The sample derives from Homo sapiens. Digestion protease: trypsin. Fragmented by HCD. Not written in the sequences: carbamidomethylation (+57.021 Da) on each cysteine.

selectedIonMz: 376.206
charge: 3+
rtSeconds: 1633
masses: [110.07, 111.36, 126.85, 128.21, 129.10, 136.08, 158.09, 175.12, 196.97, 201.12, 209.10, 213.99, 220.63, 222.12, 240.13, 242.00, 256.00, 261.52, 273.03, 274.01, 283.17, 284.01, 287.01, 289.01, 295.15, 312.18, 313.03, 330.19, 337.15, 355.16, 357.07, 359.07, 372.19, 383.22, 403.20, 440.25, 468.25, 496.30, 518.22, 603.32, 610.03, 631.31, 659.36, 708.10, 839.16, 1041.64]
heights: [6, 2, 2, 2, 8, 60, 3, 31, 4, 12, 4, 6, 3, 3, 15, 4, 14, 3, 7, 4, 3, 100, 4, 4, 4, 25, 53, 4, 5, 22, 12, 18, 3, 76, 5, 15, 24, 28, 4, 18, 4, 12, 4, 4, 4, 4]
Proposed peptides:
- (-17.03)-QKDIYLAHR (confidence 99%)
Modifications: cyclisation to pyroglutamate on the N-terminus | Chemical formula: C51H79N15O14 | Matched intensity: 55% | Species: Homo sapiens | Observed mass: 1125.596 Da | Order not fixed by the main ion series: Q1-K2
Explained peaks: 175.12 y1; 312.18 y2; 383.22 y3; 496.30 y4; 659.36 y5; 330.19 y5++; 240.13 b2; 355.16 b3; 468.25 b4; 631.31 b5; 158.09 y1-NH3; 295.15 y2-NH3; 222.12 b2-H2O; 337.15 b3-H2O; 440.25 a4; 603.32 a5; 209.10 int. AH; 110.07 imm. H; 136.08 imm. Y